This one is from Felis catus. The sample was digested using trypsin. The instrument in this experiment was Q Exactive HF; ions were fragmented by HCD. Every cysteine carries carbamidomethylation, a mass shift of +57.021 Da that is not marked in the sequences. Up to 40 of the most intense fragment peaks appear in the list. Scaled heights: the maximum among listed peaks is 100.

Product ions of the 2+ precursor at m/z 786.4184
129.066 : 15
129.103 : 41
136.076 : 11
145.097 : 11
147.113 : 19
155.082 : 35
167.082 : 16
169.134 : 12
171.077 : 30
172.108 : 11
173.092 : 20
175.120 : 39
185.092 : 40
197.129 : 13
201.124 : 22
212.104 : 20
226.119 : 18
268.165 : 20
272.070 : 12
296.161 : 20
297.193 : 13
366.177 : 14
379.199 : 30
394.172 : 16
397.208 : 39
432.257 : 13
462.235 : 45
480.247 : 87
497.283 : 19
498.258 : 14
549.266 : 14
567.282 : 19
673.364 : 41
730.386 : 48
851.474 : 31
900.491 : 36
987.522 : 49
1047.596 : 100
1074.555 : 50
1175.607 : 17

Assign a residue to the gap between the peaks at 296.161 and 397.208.
Gap: 101.047 | Match: threonine (T) | Residue mass: 101.048

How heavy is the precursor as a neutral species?
The calculation (m/z − 1.00728) × 2 returns 1570.822 Da.

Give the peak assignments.
145.097 [int(AT-CO)] | 155.082 [int(GP)] | 173.092 [int(AT)] | 175.120 [y1] | 197.129 [a2] | 201.124 [int(SL)] | 212.104 [int(GGP)] | 268.165 [a3] | 296.161 [b3] | 379.199 [b4-H2O] | 397.208 [b4] | 432.257 [y4] | 480.247 [b5-H2O] | 498.258 [b5] | 567.282 [b6-H2O] | 673.364 [y7] | 730.386 [y8] | 900.491 [y10] | 987.522 [y11] | 1074.555 [y12] | 1175.607 [y13]

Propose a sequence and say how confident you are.
[Gln->pyro-Glu]-QLATTSSLGGPGSGSLR
Confidence: firm
Lower-ranked matches: none found

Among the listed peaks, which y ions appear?
y1, y4, y7, y8, y10, y11, y12 and y13.

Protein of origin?
IF rod domain-containing protein (KRT19, A0ABI7Z384), residues 8 to 24.

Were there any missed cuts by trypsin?
Missed sites: 0.